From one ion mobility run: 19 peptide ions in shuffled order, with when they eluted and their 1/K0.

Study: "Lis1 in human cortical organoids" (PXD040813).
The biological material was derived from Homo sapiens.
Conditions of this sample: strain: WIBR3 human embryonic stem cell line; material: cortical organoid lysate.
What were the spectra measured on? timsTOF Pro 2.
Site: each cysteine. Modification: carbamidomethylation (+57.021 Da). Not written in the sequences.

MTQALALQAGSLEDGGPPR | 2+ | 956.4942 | 51.6 min | 1.101
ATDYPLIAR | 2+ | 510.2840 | 34.5 min | 0.842
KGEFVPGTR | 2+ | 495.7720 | 10.5 min | 0.813
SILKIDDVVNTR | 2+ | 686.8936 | 46.0 min | 0.992
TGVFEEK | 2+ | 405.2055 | 12.6 min | 0.732
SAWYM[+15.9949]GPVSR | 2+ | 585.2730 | 33.5 min | 0.857
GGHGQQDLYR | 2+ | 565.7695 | 6.5 min | 0.851
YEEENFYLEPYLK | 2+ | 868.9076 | 63.3 min | 1.079
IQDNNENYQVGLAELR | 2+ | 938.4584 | 49.8 min | 1.066
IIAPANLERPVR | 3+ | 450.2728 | 33.5 min | 0.790
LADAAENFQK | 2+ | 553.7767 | 20.5 min | 0.845
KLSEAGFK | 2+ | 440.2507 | 8.9 min | 0.754
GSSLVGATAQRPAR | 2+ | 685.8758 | 12.7 min | 0.975
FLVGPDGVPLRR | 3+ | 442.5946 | 45.6 min | 0.741
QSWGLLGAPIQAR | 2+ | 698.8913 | 59.0 min | 0.947
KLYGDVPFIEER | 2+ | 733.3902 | 51.1 min | 0.993
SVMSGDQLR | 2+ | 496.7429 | 18.5 min | 0.802
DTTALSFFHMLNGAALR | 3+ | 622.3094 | 81.2 min | 0.848
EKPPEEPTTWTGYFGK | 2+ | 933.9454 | 48.8 min | 1.087